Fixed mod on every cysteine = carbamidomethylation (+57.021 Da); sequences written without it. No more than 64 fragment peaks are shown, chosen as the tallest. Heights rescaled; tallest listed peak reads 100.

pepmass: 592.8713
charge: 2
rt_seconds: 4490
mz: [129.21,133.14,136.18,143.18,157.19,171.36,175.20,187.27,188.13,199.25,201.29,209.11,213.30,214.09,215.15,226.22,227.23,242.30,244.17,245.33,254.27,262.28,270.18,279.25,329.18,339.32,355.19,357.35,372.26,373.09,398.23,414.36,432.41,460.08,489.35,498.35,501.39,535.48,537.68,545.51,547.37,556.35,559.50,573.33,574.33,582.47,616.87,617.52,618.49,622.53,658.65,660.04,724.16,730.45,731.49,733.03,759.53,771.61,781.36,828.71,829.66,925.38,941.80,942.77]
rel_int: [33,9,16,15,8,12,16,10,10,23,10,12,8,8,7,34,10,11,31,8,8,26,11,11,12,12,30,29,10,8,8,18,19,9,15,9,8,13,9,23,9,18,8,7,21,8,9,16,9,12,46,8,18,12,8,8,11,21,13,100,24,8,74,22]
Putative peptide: DKLGILLGVTR [99%]
Molecular formula: C53H97N15O15
Theoretical neutral mass: 1183.7289 Da
Matched intensity: 47%
Bond coverage: 8 of 10
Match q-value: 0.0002
Protein match: Uncharacterized protein (DR_1116, Q9RVB3)
Protein positions: 309-319
Species: Deinococcus radiodurans
Measured neutral mass: 1183.728 Da
Residues the ladder does not order: G8-T10
Peak labels: 157.19 [y1-H2O+]; 175.20 [y1+]; 226.22 [b2-H2O+]; 244.17 [b2+]; 339.32 [b3-H2O+]; 357.35 [b3+]; 414.36 [b4+]; 432.41 [y4+]; 535.48 [y10++]; 545.51 [y5+]; 622.53 [b6-H2O+]; 658.65 [y6+]; 771.61 [y7+]; 828.71 [y8+]; 829.66 [y8+ M+1]; 941.80 [y9+]; 942.77 [y9+ M+1]

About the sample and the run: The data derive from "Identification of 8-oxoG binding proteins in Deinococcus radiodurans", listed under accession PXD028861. Origin (species): Deinococcus radiodurans R1 = ATCC 13939 = DSM 20539. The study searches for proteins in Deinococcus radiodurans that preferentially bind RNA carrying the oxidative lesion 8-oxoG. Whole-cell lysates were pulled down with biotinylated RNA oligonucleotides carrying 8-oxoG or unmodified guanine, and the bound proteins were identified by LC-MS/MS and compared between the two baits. Experimental condition: strain: R1 (ATCC 13939); material: whole-cell lysate; genotype: wild type; treatment: 8-oxoG-modified RNA bait; medium: TGY; time: harvested at OD600 0.8; extract: RNA affinity pull-down eluate. enzyme=trypsin. MS/MS fragmentation: HCD. Fragment m/z values are accurate only to about 0.5.